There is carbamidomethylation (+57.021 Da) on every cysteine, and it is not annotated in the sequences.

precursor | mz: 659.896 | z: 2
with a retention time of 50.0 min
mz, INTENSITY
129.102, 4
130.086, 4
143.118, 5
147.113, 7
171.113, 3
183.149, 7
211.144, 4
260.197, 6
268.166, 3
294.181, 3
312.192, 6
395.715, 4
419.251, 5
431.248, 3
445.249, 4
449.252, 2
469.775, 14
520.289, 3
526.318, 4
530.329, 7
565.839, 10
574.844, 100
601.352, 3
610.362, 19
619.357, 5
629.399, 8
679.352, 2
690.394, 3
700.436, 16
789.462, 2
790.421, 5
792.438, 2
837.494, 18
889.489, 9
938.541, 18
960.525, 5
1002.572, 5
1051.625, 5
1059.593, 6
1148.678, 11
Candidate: VAPLTHAVGNVLK - 99%
Mods: none | Formula: C60H103N17O16 | Calculated mass: 1317.7769 Da | Explained intensity: 90% | Backbone bonds with an ion: 11 of 12
Interpreted peaks: 129.102: y1-H2O+ | 130.086: y1-NH3+ | 143.118: a2+ | 147.113: y1+ | 171.113: b2+ | 183.149: PL-CO internal | 211.144: PL internal | 260.197: y2+ | 268.166: b3+ | 294.181: PLT-H2O internal | 312.192: PLT internal | 419.251: y8++ | 449.252: PLTH internal | 469.775: y9++ | 520.289: PLTHA internal | 526.318: y10++ | 530.329: y5+ | 565.839: y11-H2O++ | 574.844: y11++ | 601.352: b6-H2O+ | 610.362: y12++ | 619.357: b6+ | 629.399: y6+ | 690.394: b7+ | 700.436: y7+ | 789.462: b8+ | 837.494: y8+ | 938.541: y9+ | 960.525: b10+ | 1051.625: y10+ | 1059.593: b11+ | 1148.678: y11+

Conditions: The sample is from Lathyrus oleraceus. Recorded for this sample: material: chloroplast membrane fraction; extract: sucrose gradient membrane fraction, in-gel tryptic digest. Cleavage enzyme: trypsin. Mass spectrometer: Orbitrap Eclipse.